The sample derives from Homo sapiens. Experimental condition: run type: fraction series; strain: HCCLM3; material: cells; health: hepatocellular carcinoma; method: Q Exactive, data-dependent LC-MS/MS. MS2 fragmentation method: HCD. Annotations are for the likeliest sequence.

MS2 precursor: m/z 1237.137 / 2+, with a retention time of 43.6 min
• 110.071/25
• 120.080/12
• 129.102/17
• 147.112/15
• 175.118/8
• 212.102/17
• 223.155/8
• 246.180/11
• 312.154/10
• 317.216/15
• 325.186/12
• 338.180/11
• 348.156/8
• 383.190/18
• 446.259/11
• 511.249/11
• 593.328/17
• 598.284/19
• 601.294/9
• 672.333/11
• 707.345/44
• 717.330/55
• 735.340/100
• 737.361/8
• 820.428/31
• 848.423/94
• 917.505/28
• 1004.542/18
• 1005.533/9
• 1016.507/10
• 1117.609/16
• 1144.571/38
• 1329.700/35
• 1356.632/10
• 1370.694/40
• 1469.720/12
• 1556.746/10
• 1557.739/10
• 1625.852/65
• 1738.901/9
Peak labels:
y1: 147.112
y2: 246.180
y3: 317.216
y4: 446.259
y5: 593.328
y8: 917.505
y9: 1004.542
y12: 1329.700
y15: 1625.852
b3: 312.154
b4: 383.190
b5: 511.249
b6: 598.284
b7: 735.340
b8: 848.423
b10: 1016.507
b11: 1144.571
b14: 1469.720
y1-H2O: 129.102
b7-H2O: 717.330
a7: 707.345
a8: 820.428
int. PN: 212.102
int. PNI: 325.186
int. SHL: 338.180
int. FEA: 348.156
int. PNIFE: 601.294
int. PNIFEA: 672.333
immonium H: 110.071
immonium F: 120.080
Proposed sequence: (-17.03)-QSLAQSHLPAQPDISPNIFEAVK, almost certain
Mods: cyclisation to pyroglutamate on the N-terminus
Residues whose order the peaks leave open: Q1-L3, P9-A10, P12-I14, P16-I18